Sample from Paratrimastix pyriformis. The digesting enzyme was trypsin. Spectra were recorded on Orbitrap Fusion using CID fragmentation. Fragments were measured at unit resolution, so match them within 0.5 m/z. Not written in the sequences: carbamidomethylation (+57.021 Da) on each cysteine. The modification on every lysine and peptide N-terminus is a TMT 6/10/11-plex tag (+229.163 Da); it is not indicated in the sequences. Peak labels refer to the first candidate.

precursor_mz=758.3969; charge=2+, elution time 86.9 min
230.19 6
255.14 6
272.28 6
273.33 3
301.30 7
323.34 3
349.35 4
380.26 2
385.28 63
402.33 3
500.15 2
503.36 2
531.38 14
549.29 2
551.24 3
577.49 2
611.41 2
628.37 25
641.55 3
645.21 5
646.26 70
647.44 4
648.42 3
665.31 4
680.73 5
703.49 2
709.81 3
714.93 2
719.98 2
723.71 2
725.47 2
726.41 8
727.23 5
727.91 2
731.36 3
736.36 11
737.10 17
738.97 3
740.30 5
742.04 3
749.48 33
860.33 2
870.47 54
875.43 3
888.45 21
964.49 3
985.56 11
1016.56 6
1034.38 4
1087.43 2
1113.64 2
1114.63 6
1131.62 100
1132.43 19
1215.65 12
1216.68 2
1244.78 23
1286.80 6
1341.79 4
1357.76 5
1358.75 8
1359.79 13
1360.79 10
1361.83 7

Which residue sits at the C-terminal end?
R, that is, arginine.

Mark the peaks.
272.28 -> y2; 385.28 -> y3; 870.47 -> y7; 985.56 -> y8; 1215.65 -> y10; 301.30 -> b1; 402.33 -> b2; 531.38 -> b3; 646.26 -> b4; 888.45 -> b6; 1016.56 -> b7; 1131.62 -> b8; 1244.78 -> b9; 1341.79 -> b10; 255.14 -> y2-NH3; 611.41 -> y5-NH3; 1113.64 -> b8-H2O; 503.36 -> a3; 628.37 -> y5 or b4-H2O; 749.48 -> prec-H2O++; 647.44 -> b4 isotope; 1132.43 -> b8 isotope

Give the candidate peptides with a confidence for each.
ATEDIEQDLPR [0.99]